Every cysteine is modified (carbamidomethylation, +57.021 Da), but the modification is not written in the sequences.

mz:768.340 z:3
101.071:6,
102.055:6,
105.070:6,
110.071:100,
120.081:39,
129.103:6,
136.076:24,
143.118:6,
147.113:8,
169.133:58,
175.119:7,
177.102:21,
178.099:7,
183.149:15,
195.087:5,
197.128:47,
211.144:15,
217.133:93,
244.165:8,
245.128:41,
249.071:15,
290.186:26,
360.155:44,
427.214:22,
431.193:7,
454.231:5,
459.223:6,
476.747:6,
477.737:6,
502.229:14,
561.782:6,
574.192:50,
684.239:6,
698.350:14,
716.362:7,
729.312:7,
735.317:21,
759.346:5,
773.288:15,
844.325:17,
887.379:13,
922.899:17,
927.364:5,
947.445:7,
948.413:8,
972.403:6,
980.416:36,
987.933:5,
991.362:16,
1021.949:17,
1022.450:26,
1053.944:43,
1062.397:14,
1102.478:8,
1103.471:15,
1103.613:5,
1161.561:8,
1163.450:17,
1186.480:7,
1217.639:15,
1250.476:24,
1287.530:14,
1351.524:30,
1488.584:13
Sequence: VPFDAATLHTSTAM(ox)AAQHGMDD (0.99)
Monoisotopic mass: 2301.9994 Da | Bond coverage: 15 of 21 | Species: Homo sapiens | Measured neutral mass: 2301.998 Da | Residues whose order the peaks leave open: A6-L8, A16-Q17, H18-M20
Peak labels:
- 101.07: Q immonium
- 110.07: H immonium
- 120.08: F immonium
- 169.13: a2
- 195.09: internal HG
- 197.13: b2
- 217.13: internal PF-CO
- 245.13: internal PF
- 249.07: y2
- 360.16: internal PFD
- 431.19: internal PFDA
- 459.22: b4
- 476.75: b9²⁺
- 502.23: internal PFDAA
- 561.78: b11-H2O²⁺
- 574.19: y5
- 684.24: y6-H2O
- 735.32: y21³⁺
- 773.29: y7
- 844.33: y8
- 887.38: y17²⁺
- 922.90: y18²⁺
- 927.36: y9-CH4SO
- 948.41: y19-CH4SO²⁺
- 980.42: y19²⁺
- 991.36: y9
- 1021.95: y20-CH4SO²⁺
- 1022.45: y20-CH4SO²⁺ 13C
- 1053.94: y20²⁺
- 1062.40: y10
- 1102.48: y21²⁺
- 1163.45: y11
- 1186.48: y12-CH4SO
- 1250.48: y12
- 1287.53: y13-CH4SO
- 1351.52: y13
- 1488.58: y14

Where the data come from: Sample: Homo sapiens. Sample conditions: extract: depleted plasma, basic reversed-phase peptide fraction; fraction: 8. The spectra were recorded with HCD fragmentation.